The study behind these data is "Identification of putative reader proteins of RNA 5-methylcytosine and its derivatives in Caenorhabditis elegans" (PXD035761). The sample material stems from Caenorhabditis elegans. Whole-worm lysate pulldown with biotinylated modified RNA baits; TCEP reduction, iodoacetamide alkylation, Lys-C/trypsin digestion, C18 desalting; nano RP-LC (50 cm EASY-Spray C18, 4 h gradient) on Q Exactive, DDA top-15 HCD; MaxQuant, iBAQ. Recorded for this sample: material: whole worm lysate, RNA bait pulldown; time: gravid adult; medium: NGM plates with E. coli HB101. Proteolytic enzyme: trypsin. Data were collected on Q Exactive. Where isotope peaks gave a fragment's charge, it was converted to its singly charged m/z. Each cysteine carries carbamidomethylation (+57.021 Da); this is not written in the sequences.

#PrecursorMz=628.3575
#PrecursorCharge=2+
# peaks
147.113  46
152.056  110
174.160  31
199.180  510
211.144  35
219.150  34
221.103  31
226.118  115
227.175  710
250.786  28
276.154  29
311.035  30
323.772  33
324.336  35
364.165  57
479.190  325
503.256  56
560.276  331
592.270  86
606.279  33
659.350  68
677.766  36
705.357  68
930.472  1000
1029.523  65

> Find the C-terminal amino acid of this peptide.
K, that is, lysine.

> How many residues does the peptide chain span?
Peptide length = 11 residues.

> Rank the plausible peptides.
LIVPQLIN[Deamidated]GCK (secure)

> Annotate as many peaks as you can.
930.472 is y(8), 227.175 is b(2), 199.180 is a(2), 479.190 is y(4), 226.118 is int(PQ), 592.270 is y(5), 705.357 is y(6), 1029.523 is y(9), 364.165 is y(3), 147.113 is y(1)

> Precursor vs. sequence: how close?
Expected m/z 628.3576; deviation -0.1 ppm.